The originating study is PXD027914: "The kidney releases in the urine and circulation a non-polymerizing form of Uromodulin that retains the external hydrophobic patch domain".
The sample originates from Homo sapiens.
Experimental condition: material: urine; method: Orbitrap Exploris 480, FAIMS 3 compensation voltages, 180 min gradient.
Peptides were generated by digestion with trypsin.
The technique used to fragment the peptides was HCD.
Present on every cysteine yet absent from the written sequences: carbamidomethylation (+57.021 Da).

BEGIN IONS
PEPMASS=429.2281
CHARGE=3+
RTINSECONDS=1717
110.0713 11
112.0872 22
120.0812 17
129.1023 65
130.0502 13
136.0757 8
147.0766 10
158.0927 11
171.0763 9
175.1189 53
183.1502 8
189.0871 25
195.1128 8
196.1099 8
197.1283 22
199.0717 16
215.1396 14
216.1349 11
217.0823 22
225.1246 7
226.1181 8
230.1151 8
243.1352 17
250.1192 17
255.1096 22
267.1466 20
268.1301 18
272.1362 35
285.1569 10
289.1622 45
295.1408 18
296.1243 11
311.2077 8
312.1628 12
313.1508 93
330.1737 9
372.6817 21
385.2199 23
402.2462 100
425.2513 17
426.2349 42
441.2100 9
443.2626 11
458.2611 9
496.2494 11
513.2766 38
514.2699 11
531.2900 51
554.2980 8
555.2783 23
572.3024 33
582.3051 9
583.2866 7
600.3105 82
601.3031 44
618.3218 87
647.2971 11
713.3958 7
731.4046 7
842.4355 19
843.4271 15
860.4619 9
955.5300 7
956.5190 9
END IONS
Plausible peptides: unknown
Measured neutral mass: 1284.662 Da